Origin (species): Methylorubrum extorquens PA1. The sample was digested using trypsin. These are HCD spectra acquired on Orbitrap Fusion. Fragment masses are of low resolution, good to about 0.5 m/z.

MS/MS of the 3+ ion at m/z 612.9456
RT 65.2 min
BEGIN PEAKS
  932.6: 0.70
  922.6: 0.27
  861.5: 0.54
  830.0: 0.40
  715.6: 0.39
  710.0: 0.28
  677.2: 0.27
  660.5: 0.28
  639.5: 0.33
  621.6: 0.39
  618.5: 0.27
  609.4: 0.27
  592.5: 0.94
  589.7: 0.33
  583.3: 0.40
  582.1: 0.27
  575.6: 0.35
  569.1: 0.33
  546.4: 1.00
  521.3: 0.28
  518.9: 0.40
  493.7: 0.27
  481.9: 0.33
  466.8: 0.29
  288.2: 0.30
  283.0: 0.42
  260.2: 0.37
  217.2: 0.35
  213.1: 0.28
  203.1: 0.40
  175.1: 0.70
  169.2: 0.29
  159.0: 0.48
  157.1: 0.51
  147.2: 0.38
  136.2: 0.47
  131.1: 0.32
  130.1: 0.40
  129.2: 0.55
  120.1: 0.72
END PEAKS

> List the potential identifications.
SDGSFTYFASDIAYHR - 0.99

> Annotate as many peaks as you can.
{"546.4": "y4", "120.1": "immonium F", "175.1": "y1 or a2", "932.6": "y8", "861.5": "y7", "136.2": "immonium Y", "203.1": "b2", "260.2": "b3", "589.7": "b11²⁺", "466.8": "y8²⁺"}

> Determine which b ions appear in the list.
b2, b3 and b11.

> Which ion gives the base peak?
m/z 546.4 is labelled y4, which refers to the last 4 residues (AYHR), charge 1+.